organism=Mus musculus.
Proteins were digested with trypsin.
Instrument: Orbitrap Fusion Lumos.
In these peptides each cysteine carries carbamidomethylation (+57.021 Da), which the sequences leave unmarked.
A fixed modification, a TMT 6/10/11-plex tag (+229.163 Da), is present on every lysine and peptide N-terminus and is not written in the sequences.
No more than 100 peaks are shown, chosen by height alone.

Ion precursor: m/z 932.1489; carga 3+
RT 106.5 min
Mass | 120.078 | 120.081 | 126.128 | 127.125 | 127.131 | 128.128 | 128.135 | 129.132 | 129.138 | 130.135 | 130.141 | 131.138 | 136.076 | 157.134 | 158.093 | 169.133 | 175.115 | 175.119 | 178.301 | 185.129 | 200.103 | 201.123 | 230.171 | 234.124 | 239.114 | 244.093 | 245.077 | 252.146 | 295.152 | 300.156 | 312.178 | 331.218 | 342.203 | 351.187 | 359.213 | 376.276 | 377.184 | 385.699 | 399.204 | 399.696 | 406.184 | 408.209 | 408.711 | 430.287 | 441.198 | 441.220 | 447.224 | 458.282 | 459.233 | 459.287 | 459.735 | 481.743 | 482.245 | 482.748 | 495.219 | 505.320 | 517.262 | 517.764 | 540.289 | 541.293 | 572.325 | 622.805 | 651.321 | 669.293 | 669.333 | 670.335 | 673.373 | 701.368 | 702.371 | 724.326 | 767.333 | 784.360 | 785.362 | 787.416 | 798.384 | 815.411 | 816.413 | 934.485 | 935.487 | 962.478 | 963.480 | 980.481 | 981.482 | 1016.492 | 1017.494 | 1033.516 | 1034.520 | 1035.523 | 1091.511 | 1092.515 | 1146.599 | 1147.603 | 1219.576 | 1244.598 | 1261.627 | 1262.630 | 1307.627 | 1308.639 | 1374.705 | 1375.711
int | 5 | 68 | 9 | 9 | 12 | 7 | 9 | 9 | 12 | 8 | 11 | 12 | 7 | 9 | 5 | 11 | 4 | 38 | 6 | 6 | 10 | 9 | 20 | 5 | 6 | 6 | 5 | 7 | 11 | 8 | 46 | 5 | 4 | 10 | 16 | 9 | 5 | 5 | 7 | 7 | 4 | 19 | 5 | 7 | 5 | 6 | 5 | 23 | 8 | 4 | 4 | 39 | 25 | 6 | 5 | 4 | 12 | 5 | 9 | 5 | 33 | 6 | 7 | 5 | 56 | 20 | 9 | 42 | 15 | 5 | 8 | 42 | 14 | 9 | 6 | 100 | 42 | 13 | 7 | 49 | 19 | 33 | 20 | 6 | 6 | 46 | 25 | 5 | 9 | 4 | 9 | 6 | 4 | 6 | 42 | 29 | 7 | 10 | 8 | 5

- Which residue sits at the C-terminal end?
  Arginine [R].

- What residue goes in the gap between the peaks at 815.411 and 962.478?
  Taking the difference yields 147.067, in agreement with phenylalanine (F), residue mass 147.068.

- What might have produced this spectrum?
  * EVNENFAIDLIAQQPVN(+0.98)EVEHR | very strong, 99%

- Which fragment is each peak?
  815.411 -> b5, 120.081 -> imm F, 669.333 -> y5, 962.478 -> b6, 1033.516 -> b7, 312.178 -> y2, 1261.627 -> b9, 701.368 -> b4, 816.413 -> b5 isotope, 784.360 -> y6, 481.743 -> y8-H2O++, 175.119 -> y1, 980.481 -> y8, 572.325 -> b3, 1262.630 -> b9 isotope, 1034.520 -> b7 isotope, 482.245 -> y8-H2O++ isotope, 458.282 -> b2, 670.335 -> y5 isotope, 981.482 -> y8 isotope, 230.171 -> cleaved tag, 963.480 -> b6 isotope, 359.213 -> b1, 702.371 -> b4 isotope, 785.362 -> y6 isotope, 934.485 -> a6, 131.138 -> tag reporter, 127.131 -> tag reporter, 129.138 -> tag reporter, 130.141 -> tag reporter, 295.152 -> y2-NH3, 200.103 -> internal-AQ, 1308.639 -> y11 isotope, 787.416 -> a5, 126.128 -> tag reporter, 1146.599 -> b8, 673.373 -> a4, 129.132 -> tag reporter, 128.135 -> tag reporter, 540.289 -> y4, 127.125 -> tag reporter, 1091.511 -> y9-NH3, 157.134 -> internal-AI-CO, 1374.705 -> b10, 130.135 -> tag reporter, 767.333 -> y6-NH3, 300.156 -> internal-AID, 128.128 -> tag reporter, 651.321 -> y5-H2O, 935.487 -> a6 isotope, 430.287 -> a2, 1307.627 -> y11, 244.093 -> internal-NE, 1017.494 -> b7-NH3 isotope, 1244.598 -> b9-NH3, 185.129 -> internal-AI, 798.384 -> b5-NH3, 441.220 -> y3, 482.748 -> y8-H2O++ 2nd isotope, 1016.492 -> b7-NH3, 1147.603 -> b8 isotope, 441.198 -> internal-PVN(+0.98)E, 245.077 -> internal-N(+0.98)E, 541.293 -> y4 isotope, 447.224 -> internal-FAID, 1375.711 -> b10 isotope, 495.219 -> internal-EVEH, 158.093 -> y1-NH3, 331.218 -> a1, 1035.523 -> b7 2nd isotope, 459.287 -> b2 isotope, 1092.515 -> y9-NH3 isotope, 342.203 -> internal-IDL, 1219.576 -> y10-NH3

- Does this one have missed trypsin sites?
  None.

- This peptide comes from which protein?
  NADH dehydrogenase [ubiquinone] iron-sulfur protein 6, mitochondrial (Ndufs6, P52503), residues 54 to 75.